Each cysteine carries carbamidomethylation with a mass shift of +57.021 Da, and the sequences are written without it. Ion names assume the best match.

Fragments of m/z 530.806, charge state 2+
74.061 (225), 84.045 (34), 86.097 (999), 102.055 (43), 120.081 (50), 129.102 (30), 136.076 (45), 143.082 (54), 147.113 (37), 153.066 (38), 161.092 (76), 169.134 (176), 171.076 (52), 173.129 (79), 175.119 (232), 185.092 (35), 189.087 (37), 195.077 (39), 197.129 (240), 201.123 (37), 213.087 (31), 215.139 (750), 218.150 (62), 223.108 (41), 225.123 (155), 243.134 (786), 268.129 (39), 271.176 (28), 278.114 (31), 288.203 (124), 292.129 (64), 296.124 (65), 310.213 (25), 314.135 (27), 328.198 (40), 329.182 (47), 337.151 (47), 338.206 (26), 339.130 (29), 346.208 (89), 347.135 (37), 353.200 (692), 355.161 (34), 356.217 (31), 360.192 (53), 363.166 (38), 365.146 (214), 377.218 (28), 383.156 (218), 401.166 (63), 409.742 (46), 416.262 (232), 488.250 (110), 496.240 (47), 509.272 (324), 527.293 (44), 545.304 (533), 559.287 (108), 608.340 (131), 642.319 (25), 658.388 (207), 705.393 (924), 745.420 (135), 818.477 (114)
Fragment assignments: Imm-E-H2O (84.045), Imm-L/I (86.097), a1 (102.055), y1-H2O (129.102), Imm-Y (136.076), y1 (147.113), internal-PV-CO (169.134), internal-PV (197.129), y2-NH3 (201.123), a2 (215.139), y2 (218.150), b2-H2O (225.123), b2 (243.134), internal-YQ (292.129), internal-LPV (310.213), y3-H2O (328.198), y3-NH3 (329.182), b3-H2O (338.206), y3 (346.208), y6^2+ (353.200), b3 (356.217), internal-PVY (360.192), internal-YQA (363.166), y7^2+ (409.742), internal-PVYQ (488.250), y4 (509.272), internal-PVYQA (559.287), y5 (608.340), y6 (705.393), y7 (818.477)
Likeliest peptide: ELLPVYQAK [near certain]
Modified residues: none
Formula: C50H81N11O14
Monoisotopic mass: 1059.5964 Da

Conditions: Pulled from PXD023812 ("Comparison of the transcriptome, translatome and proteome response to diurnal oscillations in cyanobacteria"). The analysed material came from Synechocystis sp. PCC 6803 substr. GT-I. Experimental condition: strain: PCC 6803 substrain GT-I; material: cells; medium: BG-11; setting: turbidostat photobioreactor, artificial day-night light regime, 7% CO2. Digested with trypsin. Instrument used: Q Exactive HF. Fragmentation used: HCD.